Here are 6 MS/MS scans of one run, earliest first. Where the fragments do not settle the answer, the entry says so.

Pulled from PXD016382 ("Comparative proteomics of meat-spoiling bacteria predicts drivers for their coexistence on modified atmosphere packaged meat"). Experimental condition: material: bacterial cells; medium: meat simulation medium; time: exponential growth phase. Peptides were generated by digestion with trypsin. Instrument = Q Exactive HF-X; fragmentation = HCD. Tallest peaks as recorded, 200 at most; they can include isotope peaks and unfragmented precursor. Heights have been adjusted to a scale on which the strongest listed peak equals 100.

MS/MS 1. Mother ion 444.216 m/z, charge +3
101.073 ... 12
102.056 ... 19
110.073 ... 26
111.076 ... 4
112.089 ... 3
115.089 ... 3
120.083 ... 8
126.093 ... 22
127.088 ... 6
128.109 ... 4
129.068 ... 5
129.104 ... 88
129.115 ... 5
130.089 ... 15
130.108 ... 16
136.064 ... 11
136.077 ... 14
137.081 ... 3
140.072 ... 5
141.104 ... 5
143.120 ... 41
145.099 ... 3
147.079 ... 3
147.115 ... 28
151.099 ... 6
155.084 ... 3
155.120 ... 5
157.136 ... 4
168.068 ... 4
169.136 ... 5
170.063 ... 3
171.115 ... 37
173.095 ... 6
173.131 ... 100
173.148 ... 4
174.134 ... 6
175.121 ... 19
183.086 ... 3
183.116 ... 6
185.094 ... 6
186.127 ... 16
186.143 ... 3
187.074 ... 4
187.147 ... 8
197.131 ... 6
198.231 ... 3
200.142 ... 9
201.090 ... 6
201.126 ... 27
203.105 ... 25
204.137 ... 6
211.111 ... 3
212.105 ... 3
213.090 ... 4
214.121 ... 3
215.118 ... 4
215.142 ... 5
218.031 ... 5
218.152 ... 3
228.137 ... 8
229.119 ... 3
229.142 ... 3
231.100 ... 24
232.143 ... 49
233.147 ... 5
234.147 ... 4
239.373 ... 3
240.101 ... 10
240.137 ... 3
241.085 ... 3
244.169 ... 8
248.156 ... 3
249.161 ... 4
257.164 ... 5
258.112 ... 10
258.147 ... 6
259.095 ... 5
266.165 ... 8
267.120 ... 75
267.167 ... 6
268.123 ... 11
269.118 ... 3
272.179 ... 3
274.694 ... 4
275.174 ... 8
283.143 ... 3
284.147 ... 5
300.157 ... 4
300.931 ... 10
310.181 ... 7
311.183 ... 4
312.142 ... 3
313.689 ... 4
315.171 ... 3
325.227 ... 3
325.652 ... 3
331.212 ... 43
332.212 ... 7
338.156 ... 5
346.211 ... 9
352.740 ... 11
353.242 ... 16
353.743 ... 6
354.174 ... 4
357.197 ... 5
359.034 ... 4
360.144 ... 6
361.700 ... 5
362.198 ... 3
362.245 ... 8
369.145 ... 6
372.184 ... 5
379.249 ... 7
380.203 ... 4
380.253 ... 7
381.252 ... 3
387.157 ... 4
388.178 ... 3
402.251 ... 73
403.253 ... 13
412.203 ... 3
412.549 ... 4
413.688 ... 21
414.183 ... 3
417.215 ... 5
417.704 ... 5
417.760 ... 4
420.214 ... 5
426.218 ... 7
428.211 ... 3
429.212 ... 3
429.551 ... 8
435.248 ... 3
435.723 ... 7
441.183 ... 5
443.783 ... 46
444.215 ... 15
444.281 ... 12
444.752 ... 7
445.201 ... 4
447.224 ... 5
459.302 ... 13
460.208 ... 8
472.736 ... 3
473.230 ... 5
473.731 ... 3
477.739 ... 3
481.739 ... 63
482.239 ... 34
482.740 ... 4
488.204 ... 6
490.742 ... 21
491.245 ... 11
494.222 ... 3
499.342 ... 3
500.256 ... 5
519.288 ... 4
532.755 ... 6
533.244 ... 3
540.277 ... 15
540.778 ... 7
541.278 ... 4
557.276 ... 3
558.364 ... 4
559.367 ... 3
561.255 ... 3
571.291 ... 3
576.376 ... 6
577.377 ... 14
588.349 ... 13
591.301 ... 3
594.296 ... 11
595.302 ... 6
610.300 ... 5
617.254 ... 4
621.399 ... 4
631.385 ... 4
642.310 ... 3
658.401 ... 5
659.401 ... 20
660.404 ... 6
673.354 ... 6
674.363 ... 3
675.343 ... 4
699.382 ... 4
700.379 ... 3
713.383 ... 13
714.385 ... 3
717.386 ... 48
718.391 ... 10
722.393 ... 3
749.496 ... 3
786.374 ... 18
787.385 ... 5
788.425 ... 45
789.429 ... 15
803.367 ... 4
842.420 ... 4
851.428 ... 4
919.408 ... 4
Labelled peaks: 102.056 immonium E; 120.083 immonium F; 129.104 y1-H2O; 130.089 y1-NH3; 130.108 y1-H2O iso1; 147.115 y1; 185.094 b2-CH4SO; 200.142 y2-H2O; 201.126 y2-NH3; 218.152 y2; 315.171 y3-NH3; 361.700 y6 2+; 362.198 y6 2+ iso1; 417.215 y7-H2O 2+; 417.704 y7-NH3 2+; 426.218 y7 2+; 429.212 y4-H2O; 447.224 y4; 481.739 y8-H2O 2+; 482.239 y8-H2O 2+ iso1; 482.740 y8-H2O 2+ iso2; 490.742 y8 2+; 491.245 y8 2+ iso1; 540.277 y9 2+; 540.778 y9 2+ iso1; 541.278 y9 2+ iso2; 594.296 y5; 595.302 y5 iso1; 722.393 y6; 851.428 y7
Best hit: M[Oxidation]TVEEKFDNAK isolated at M+3
Confidence: 80%
Next best: anything else [20%]

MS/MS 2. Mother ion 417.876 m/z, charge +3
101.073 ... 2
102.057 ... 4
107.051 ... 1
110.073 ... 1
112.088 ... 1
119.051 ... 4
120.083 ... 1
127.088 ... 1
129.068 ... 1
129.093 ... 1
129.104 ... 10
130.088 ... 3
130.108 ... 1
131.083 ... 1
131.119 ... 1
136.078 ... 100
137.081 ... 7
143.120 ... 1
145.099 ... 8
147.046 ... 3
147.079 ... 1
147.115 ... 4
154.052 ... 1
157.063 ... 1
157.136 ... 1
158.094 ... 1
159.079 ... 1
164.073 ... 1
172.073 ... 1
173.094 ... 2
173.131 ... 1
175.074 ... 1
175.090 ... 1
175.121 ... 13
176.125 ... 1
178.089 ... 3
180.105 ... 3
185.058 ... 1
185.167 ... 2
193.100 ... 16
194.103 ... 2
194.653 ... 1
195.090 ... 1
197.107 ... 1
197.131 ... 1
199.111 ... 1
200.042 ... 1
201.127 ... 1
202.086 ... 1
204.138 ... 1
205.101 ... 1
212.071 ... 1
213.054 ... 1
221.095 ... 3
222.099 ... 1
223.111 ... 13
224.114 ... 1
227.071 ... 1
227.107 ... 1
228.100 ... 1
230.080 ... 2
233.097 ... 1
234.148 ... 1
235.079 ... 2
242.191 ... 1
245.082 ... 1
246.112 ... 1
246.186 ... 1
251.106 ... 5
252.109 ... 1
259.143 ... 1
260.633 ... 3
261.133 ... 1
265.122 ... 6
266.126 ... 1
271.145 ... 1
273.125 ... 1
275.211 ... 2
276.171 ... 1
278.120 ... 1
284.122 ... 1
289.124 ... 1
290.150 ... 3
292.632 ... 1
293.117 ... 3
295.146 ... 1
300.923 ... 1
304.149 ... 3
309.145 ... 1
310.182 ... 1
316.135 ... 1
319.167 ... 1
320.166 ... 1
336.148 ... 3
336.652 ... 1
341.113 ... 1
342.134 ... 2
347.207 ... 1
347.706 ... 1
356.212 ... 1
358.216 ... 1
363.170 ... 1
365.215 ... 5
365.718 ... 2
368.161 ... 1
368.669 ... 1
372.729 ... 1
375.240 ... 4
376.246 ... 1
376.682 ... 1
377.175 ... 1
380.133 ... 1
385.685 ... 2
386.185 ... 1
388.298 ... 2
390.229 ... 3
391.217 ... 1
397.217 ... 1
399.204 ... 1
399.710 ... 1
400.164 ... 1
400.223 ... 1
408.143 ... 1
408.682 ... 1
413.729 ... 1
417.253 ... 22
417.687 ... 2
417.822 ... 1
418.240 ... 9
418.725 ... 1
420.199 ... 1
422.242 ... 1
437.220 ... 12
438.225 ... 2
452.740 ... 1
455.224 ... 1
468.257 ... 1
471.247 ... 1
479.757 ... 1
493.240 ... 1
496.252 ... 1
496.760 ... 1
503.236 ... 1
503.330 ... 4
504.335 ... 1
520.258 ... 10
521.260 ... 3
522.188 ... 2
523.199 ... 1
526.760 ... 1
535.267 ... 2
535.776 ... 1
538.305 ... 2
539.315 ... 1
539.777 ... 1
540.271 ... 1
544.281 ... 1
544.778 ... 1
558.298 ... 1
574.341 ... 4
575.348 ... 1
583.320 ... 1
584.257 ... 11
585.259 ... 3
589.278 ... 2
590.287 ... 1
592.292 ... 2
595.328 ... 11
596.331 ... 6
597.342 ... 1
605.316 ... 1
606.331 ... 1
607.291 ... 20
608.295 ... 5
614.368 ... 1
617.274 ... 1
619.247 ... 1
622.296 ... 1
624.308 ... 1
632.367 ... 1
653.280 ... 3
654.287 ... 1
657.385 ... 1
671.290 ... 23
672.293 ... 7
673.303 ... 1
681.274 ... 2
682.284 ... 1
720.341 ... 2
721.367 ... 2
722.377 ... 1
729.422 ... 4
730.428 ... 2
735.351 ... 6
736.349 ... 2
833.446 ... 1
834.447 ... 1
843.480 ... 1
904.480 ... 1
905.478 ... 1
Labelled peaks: 102.057 immonium E; 129.104 y1-H2O; 130.088 y1-NH3; 130.108 y1-H2O iso1; 136.078 immonium Y; 137.081 immonium Y iso1; 147.115 y1; 194.653 y3 2+; 265.122 a2; 266.126 a2 iso1; 275.211 y2; 293.117 b2; 342.134 internal-PED; 356.212 y6-H2O 2+; 365.215 y6 2+; 365.718 y6 2+ iso1; 388.298 y3; 408.143 b3; 422.242 y7 2+; 503.330 y4; 504.335 y4 iso1; 522.188 b4; 535.267 y9-H2O 2+; 619.247 b5; 632.367 y5; 729.422 y6; 730.428 y6 iso1
Best hit: YEDNPEDLKK isolated at M+1
Confidence: 90%
Calculated mass: 1249.5826 Da
Order taken from the database: Y1-E2

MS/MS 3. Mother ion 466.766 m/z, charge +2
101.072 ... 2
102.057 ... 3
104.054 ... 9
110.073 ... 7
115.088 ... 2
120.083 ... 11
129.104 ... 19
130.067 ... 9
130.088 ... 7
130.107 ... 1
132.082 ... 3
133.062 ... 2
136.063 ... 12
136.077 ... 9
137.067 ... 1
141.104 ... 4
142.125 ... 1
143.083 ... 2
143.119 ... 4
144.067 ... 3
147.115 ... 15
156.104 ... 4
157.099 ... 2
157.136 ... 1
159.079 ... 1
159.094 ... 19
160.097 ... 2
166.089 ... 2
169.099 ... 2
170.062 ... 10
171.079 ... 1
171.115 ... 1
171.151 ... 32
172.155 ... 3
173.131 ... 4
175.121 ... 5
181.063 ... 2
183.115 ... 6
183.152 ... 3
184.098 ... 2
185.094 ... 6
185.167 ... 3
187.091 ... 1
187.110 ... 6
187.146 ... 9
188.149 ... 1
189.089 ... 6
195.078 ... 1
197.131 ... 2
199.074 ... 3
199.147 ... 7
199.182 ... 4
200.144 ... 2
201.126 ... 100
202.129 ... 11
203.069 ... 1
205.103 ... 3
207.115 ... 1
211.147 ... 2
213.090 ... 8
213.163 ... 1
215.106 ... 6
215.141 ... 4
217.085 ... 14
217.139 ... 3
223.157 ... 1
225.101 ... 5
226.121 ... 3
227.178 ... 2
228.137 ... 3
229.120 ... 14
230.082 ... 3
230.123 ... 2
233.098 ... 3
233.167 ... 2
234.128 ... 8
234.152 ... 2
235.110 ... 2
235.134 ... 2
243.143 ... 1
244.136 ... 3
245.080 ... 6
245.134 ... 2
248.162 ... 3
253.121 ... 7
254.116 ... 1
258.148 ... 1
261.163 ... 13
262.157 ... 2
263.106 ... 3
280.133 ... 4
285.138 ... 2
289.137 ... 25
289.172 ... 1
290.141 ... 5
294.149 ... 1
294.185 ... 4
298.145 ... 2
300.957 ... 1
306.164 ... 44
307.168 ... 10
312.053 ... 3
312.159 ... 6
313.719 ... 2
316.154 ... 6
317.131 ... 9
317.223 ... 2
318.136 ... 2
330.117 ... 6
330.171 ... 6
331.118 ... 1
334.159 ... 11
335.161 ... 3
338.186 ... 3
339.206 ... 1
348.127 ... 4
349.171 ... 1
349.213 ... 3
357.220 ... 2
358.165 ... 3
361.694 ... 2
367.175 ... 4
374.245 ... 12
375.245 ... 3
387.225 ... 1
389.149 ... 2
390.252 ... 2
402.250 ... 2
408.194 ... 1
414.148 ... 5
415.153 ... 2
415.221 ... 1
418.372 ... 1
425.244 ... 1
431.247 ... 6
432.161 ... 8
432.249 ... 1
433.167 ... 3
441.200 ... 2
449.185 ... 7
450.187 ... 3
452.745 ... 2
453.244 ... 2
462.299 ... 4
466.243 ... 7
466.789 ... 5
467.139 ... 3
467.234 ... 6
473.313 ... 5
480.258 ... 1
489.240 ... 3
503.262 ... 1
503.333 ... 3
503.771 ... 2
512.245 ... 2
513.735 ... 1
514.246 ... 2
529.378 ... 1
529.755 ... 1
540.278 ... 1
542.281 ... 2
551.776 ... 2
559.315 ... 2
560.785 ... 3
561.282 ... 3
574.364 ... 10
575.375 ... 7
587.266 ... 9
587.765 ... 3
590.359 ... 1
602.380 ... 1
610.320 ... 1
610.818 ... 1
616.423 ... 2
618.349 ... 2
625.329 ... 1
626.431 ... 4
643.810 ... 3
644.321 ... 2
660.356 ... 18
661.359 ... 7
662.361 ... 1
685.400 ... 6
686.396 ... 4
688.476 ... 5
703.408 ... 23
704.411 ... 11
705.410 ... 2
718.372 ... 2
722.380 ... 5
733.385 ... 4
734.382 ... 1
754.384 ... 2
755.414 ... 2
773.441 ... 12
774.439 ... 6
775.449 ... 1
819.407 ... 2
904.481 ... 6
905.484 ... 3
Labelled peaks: 102.057 immonium E; 129.104 y1-H2O; 130.088 y1-NH3; 130.107 y1-H2O iso1; 147.115 y1; 201.126 a2; 202.129 a2 iso1; 229.120 b2; 230.123 b2 iso1; 261.163 y2; 330.171 a3; 357.220 y3-NH3; 358.165 b3; 374.245 y3; 375.245 y3 iso1; 441.200 b4-H2O; 473.313 y4; 540.278 b5-H2O; 574.364 y5; 685.400 y6-H2O; 703.408 y6; 704.411 y6 iso1; 705.410 y6 iso2
Best hit: DIETVLNK isolated at M+1
Confidence: 80%
Next best: anything else [20%]

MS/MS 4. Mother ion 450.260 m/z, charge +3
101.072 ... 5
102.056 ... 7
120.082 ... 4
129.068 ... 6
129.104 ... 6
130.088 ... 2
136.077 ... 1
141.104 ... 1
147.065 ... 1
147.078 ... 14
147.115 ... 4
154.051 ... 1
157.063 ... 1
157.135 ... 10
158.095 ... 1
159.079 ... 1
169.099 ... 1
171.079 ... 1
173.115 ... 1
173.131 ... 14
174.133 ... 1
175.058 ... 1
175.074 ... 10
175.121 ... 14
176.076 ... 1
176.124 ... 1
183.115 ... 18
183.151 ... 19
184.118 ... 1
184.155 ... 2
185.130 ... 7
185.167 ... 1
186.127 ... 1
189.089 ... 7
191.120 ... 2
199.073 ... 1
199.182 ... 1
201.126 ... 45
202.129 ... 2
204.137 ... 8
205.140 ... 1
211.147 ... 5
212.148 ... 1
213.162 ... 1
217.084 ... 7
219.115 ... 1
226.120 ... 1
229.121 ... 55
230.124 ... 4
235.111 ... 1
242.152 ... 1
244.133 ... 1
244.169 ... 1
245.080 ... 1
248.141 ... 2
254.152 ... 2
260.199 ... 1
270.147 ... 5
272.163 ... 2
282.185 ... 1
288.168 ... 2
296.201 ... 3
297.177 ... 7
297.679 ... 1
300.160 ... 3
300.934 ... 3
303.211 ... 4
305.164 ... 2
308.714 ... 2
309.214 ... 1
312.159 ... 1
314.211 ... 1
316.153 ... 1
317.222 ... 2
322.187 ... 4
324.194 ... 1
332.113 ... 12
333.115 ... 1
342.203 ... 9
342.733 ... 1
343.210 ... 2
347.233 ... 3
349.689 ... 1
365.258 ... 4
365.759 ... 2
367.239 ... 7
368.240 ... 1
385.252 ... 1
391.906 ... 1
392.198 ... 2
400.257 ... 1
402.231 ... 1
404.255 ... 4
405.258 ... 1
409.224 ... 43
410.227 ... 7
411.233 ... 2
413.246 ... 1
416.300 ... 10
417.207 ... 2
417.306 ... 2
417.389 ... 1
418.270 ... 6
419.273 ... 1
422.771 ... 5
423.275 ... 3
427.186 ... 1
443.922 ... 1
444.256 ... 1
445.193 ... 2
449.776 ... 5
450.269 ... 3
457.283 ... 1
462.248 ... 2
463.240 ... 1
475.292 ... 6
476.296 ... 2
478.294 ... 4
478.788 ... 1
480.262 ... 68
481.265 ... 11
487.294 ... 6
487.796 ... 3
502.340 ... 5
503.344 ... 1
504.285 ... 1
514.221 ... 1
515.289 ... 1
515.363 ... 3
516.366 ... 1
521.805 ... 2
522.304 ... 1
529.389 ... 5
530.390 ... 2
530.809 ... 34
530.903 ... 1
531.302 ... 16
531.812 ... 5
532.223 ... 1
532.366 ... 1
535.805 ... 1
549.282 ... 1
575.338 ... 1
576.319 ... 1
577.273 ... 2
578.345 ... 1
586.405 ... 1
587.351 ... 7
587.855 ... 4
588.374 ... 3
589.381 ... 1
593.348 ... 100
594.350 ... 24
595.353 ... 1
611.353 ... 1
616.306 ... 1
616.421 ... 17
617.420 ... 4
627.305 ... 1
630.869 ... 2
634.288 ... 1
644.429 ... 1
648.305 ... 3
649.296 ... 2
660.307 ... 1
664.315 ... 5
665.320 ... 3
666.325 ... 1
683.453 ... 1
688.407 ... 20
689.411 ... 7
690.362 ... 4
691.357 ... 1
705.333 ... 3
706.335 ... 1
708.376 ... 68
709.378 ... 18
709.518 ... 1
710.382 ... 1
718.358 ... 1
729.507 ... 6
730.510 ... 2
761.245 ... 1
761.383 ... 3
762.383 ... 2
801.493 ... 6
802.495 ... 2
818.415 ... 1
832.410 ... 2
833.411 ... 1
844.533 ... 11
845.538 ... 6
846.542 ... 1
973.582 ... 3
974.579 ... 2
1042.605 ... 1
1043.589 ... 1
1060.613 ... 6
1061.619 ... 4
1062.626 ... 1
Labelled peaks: 102.056 immonium E; 147.078 a2; 157.063 b2-H2O; 158.095 y1-NH3; 175.074 b2; 175.121 y1; 176.076 b2 iso1; 176.124 y1 iso1; 270.147 b3-H2O; 308.714 y5 2+; 309.214 y5 2+ iso1; 365.258 y6 2+; 365.759 y6 2+ iso1; 391.906 y10 3+; 416.300 y3; 417.306 y3 iso1; 422.771 y7 2+; 423.275 y7 2+ iso1; 443.922 prec-H2O 3+; 444.256 prec-H2O 3+ iso1; 487.294 y8 2+; 487.796 y8 2+ iso1; 521.805 y9-H2O 2+; 522.304 y9-H2O 2+ iso1; 529.389 y4; 530.390 y4 iso1; 530.809 y9 2+; 578.345 y10-H2O 2+; 587.351 y10 2+; 587.855 y10 2+ iso1; 616.421 y5; 617.420 y5 iso1; 630.869 y11 2+; 729.507 y6; 730.510 y6 iso1; 844.533 y7; 845.538 y7 iso1; 846.542 y7 iso2; 973.582 y8; 974.579 y8 iso1; 1042.605 y9-H2O; 1043.589 y9-NH3; 1060.613 y9; 1061.619 y9 iso1; 1062.626 y9 iso2
Best hit: SSISEDLSILKR isolated at M+1
Confidence: 99%
Calculated mass: 1346.7405 Da
Order taken from the database: L10-K11

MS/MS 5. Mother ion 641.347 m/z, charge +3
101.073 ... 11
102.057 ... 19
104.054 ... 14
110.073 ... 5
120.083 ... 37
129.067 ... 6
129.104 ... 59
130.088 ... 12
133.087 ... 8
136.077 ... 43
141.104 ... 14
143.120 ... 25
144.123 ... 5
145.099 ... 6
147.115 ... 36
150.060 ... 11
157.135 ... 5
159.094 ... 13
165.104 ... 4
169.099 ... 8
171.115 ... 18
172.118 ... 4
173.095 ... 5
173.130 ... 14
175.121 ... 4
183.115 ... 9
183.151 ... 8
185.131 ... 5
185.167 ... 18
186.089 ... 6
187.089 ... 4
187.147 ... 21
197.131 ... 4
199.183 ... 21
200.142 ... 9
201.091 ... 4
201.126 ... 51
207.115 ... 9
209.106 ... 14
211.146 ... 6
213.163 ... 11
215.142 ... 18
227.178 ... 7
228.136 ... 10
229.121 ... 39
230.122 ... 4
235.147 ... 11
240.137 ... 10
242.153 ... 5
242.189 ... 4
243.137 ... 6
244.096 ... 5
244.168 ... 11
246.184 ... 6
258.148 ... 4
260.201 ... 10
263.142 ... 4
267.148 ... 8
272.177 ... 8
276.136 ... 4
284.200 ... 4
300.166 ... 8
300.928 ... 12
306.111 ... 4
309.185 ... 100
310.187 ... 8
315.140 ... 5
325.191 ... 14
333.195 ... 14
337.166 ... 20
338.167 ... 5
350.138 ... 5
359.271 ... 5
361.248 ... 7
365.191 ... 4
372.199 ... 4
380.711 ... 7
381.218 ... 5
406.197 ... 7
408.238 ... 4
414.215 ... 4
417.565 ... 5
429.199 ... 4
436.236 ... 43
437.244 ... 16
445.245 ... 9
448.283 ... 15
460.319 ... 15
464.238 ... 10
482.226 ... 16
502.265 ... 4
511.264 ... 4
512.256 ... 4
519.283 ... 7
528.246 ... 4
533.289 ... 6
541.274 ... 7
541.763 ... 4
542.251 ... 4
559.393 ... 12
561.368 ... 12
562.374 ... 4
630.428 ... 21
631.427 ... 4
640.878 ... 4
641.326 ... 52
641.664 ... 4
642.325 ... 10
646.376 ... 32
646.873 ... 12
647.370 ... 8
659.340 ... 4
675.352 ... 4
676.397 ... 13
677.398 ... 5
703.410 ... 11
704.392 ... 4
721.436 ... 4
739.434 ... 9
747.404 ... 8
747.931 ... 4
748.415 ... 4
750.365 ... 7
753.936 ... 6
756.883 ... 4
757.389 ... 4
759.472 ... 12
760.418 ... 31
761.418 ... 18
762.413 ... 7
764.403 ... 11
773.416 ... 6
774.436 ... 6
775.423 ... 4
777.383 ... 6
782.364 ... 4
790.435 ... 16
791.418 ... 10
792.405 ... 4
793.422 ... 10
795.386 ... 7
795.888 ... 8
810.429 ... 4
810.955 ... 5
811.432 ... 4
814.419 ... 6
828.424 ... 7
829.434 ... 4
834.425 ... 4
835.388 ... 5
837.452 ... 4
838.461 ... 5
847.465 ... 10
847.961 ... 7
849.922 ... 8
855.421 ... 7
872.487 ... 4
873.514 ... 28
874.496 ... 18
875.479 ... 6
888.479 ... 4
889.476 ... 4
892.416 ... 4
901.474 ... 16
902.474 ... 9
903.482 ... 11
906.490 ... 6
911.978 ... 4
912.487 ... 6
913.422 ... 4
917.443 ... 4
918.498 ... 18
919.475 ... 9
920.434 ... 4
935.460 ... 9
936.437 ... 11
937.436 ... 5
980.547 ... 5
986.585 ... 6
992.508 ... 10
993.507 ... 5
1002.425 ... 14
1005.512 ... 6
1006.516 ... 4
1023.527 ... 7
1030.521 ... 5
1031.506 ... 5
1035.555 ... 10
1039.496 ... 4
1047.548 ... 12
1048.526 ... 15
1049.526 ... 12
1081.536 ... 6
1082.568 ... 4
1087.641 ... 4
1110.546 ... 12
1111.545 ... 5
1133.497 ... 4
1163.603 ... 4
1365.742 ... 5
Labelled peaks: 102.057 immonium E; 129.104 y1-H2O; 130.088 y1-NH3; 136.077 immonium Y; 147.115 y1; 201.126 a2; 229.121 b2; 230.122 b2 iso1; 246.184 y2; 359.271 y3; 429.199 b4; 460.319 y4; 559.393 y5; 630.428 y6; 631.427 y6 iso1; 759.472 y7; 835.388 b7; 838.461 y15-H2O 2+; 847.465 y15 2+; 847.961 y15 2+ iso1; 873.514 y8; 903.482 y16-NH3 2+; 911.978 y16 2+; 912.487 y16 2+ iso1; 936.437 b8; 937.436 b8 iso1; 1031.506 b9-H2O; 1087.641 y10; 1365.742 y12
Best hit: VEAEKN[Deamidated]YTLNEAVTLVK
Confidence: 60%
Next best: VEAEKNYTLN[Deamidated]EAVTLVK [30%]

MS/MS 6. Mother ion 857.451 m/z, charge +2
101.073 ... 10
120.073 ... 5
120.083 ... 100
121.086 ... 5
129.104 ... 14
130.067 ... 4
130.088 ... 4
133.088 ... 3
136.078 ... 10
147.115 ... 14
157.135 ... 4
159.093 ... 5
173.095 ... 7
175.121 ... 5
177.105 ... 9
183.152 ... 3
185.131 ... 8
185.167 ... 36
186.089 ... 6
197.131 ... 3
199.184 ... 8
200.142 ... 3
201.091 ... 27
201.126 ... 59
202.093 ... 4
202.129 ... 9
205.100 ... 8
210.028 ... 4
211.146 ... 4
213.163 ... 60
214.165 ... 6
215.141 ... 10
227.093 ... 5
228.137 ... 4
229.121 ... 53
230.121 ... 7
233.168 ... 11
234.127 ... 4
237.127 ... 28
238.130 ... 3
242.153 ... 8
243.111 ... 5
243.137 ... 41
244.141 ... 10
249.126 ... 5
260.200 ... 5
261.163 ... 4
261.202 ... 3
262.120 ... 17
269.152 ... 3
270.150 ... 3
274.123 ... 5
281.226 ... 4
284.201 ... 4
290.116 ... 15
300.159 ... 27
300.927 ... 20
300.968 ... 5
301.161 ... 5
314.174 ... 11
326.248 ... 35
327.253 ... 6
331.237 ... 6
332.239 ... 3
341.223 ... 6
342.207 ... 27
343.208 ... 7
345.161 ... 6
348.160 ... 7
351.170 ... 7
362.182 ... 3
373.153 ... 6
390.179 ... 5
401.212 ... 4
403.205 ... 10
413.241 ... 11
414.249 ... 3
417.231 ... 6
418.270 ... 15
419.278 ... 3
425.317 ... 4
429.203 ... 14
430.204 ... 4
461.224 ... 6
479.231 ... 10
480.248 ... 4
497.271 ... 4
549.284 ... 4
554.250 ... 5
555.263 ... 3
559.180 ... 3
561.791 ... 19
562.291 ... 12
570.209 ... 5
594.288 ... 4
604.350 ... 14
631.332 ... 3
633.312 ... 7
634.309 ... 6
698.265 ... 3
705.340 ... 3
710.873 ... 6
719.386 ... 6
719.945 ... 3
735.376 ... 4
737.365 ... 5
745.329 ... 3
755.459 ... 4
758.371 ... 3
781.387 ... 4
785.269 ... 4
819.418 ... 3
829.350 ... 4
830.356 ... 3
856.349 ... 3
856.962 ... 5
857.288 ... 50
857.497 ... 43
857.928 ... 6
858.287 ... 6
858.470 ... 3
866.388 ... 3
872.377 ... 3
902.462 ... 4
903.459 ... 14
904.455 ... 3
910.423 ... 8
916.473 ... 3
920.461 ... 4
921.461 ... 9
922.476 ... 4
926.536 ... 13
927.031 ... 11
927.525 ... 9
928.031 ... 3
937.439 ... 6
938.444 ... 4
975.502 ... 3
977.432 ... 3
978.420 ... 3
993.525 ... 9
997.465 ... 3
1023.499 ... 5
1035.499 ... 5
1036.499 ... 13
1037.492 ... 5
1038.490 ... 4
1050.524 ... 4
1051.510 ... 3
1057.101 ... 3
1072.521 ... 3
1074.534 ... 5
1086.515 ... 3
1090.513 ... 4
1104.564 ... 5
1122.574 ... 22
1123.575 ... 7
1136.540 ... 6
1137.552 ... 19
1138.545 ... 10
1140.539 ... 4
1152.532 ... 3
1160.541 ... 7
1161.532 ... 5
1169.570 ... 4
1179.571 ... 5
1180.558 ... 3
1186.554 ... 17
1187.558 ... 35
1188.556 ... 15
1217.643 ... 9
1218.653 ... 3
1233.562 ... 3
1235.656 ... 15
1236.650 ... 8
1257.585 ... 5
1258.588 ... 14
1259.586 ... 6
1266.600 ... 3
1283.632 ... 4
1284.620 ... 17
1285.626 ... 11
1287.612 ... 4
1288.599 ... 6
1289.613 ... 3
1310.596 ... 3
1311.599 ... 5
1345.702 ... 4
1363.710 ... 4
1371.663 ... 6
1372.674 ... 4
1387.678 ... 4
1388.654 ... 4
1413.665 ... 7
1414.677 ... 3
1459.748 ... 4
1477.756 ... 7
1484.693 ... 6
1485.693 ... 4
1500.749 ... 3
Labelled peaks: nothing assigned
Best hit: no peptide assigned